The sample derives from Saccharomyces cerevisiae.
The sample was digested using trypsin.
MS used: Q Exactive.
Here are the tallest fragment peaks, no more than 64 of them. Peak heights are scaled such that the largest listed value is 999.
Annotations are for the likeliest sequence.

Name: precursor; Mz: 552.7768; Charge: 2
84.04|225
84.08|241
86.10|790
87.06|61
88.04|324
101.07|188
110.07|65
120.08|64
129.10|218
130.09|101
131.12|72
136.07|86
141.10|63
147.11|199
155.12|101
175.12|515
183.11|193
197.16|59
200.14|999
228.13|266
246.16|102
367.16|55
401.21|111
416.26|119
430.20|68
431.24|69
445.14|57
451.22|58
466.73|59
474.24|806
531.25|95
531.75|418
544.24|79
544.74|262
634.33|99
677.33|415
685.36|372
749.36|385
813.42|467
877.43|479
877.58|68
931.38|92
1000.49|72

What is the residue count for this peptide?
10 residues.

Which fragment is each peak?
imm. Q-NH3 84.04
imm. L/I 86.10
a1 87.06
imm. D 88.04
imm. Q 101.07
y1 175.12
a2 200.14
b2 228.13
y2 246.16
y4 416.26
y8-H2O(2+) 430.20
y6 634.33
y7-CH4SO 685.36
y7 749.36
y8-CH4SO 813.42
y8 877.43

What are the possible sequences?
NLQDAM(+15.99)AVAR (0.99)

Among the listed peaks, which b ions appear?
b2.

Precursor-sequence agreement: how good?
Taking 552.7769 as the calculated m/z, the error equals -0.3 ppm.